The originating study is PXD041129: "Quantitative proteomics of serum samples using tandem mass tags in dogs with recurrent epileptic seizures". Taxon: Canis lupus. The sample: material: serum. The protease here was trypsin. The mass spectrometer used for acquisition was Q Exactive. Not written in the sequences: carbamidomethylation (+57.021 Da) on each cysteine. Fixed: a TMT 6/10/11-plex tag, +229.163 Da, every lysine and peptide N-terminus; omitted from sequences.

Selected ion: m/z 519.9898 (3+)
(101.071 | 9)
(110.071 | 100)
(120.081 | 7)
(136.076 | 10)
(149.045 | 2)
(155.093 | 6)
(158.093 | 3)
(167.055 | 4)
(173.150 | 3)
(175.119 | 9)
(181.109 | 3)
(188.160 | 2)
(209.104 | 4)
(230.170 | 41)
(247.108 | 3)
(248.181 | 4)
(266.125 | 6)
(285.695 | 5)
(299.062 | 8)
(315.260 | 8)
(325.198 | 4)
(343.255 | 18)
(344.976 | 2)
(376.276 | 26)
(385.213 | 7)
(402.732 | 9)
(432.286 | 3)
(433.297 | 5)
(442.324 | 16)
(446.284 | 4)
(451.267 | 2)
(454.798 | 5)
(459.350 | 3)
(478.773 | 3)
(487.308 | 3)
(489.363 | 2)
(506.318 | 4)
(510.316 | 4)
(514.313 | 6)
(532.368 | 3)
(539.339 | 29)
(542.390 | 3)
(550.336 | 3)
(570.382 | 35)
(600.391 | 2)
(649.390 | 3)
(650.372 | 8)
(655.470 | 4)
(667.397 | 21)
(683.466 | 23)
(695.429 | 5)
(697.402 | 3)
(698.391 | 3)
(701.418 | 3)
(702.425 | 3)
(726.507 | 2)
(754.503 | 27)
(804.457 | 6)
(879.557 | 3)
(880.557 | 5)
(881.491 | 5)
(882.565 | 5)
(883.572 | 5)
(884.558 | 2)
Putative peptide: LVQLAHQYK
Confidence: 99%
PTMs: only the fixed ones
Elemental formula: C67[13C]8H122N16[15N]2O17
Calculated monoisotopic mass: 1556.9444 Da
Mass error: +2.0 ppm
Explained intensity: 74%
Species: Canis lupus
Observed mass: 1556.948 Da
Ion assignments: imm Q = 101.071 | imm H = 110.071 | imm Y = 136.076 | AH-CO internal = 181.109 | AH internal = 209.104 | cleaved tag = 230.170 | HQ internal = 266.125 | a(1) = 315.260 | b(1) = 343.255 | y(1) = 376.276 | y(4)++ = 402.732 | b(2) = 442.324 | b(6)++ = 446.284 | b(7)++ = 510.316 | precursor-NH3+++ = 514.313 | y(2) = 539.339 | a(3) = 542.390 | b(3) = 570.382 | y(3)-H2O = 649.390 | y(3)-NH3 = 650.372 | a(4) = 655.470 | y(3) = 667.397 | b(4) = 683.466 | a(5) = 726.507 | b(5) = 754.503 | y(4) = 804.457